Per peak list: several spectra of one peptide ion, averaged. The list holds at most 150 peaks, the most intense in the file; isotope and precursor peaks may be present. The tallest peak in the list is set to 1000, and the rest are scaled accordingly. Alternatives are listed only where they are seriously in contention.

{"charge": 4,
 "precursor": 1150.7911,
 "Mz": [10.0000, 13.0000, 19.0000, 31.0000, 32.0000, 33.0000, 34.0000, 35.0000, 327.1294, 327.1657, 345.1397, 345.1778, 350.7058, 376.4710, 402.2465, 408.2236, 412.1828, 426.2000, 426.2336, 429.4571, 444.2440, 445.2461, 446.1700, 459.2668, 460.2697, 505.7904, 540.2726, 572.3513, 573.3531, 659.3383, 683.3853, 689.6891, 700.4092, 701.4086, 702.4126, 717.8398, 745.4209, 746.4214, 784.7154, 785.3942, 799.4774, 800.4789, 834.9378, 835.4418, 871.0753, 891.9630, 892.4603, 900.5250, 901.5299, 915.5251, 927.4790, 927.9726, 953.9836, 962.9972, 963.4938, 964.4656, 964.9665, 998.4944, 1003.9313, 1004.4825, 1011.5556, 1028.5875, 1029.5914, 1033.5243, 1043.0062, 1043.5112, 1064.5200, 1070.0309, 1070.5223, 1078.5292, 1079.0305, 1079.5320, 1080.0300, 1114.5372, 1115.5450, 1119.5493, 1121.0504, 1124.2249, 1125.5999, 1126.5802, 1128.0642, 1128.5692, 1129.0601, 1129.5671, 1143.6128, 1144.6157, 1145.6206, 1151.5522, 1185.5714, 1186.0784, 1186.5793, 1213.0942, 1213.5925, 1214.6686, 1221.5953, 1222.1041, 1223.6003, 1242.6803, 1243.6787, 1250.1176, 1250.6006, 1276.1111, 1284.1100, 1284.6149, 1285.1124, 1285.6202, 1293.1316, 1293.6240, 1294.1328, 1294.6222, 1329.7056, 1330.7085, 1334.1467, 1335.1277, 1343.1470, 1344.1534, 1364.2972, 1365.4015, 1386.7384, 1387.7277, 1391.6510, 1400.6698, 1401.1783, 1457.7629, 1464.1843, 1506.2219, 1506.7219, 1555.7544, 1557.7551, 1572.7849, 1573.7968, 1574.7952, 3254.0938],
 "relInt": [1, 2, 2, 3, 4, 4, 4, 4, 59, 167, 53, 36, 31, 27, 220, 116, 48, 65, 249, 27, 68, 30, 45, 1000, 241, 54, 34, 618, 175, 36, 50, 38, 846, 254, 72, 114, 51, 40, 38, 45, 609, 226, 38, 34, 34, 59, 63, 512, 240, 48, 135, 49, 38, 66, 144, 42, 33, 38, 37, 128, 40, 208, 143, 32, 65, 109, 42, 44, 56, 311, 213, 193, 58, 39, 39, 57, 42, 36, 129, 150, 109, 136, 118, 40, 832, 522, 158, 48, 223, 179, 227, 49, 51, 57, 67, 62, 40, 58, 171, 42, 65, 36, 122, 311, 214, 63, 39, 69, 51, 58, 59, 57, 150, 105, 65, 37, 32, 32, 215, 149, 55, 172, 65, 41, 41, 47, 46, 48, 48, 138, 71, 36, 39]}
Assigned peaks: int(DQT-H2O) 327.1294, int(DQT) 345.1397, y6 2+ 350.7058, y3 402.2465, int(C(+57.02)AVD) 446.1700, y4 459.2668, y4 isotope 460.2697, y9-H2O 2+ 505.7904, y5 572.3513, y5 isotope 573.3531, y6-NH3 683.3853, y6 700.4092, y6 isotope 701.4086, y6 2nd isotope 702.4126, y7 799.4774, y7 isotope 800.4789, y8 900.5250, y8 isotope 901.5299, y9-NH3 1011.5556, y9 1028.5875, y9 isotope 1029.5914, y22-NH3 2+ 1121.0504, y10-H2O 1125.5999, y10-NH3 1126.5802, y10 1143.6128, y10 isotope 1144.6157, y10 2nd isotope 1145.6206, y11 1242.6803, y12 1329.7056, y12 isotope 1330.7085, y13 1386.7384, y13 isotope 1387.7277, y14 1457.7629, y15-NH3 1555.7544, y15 1572.7849, y15 isotope 1573.7968, y15 2nd isotope 1574.7952
Putative peptide: AALAETT(+79.97)PTTVN(+0.98)GGTVH(+79.97)FKGEVVNAAC(+57.02)AVDAGSVDQTVQLGQVR
Probability: 0.65
Other candidates: AALAETT(+79.97)PTTVNGGTVH(+79.97)FKGEVVN(+0.98)AAC(+57.02)AVDAGSVDQTVQLGQVR (0.15)
Positional isomers that this scan does not fully resolve.

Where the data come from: The material is from Escherichia coli. Fragmentation | HCD.